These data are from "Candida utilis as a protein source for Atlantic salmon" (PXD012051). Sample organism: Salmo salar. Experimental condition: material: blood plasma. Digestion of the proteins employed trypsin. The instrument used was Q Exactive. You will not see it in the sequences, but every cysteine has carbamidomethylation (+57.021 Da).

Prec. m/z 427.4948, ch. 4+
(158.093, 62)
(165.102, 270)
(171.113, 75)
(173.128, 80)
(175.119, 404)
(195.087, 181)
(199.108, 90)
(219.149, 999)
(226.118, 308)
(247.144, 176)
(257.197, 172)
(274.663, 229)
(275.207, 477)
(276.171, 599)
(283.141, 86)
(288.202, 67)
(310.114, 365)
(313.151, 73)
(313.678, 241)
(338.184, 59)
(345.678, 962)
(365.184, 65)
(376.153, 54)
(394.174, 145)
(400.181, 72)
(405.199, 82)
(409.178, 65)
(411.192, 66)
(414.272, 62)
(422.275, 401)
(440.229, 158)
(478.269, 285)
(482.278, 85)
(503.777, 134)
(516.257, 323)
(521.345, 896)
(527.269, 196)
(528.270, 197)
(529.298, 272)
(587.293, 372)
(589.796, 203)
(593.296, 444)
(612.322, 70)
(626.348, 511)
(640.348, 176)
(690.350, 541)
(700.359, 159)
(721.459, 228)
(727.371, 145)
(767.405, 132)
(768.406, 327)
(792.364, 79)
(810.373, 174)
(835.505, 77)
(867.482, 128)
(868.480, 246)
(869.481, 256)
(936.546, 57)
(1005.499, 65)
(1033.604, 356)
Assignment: VFQGNKPTNSIVFKK
ID confidence: 0.99
PTMs: none | Chemical formula: C79H127N21O21 | Calculated monoisotopic mass: 1705.9515 Da | Intensity explained: 29% | Bonds covered: 8 of 14 | Organism: Salmo salar
Fragment matches: 275.207 = y2, 422.275 = y3, 521.345 = y4, 721.459 = y6, 835.505 = y7, 936.546 = y8, 1033.604 = y9, 247.144 = b2, 257.197 = y2-H2O, 528.270 = b10-H2O++, 219.149 = a2, 313.151 = PTN internal, 400.181 = PTNS internal
Further peaks fit a co-eluting peptide: YPDLM(+15.99)AK (2+, m/z 427.21): 365.184 = y3, 376.153 = b3, 478.269 = y4, 593.296 = y5, 690.350 = y6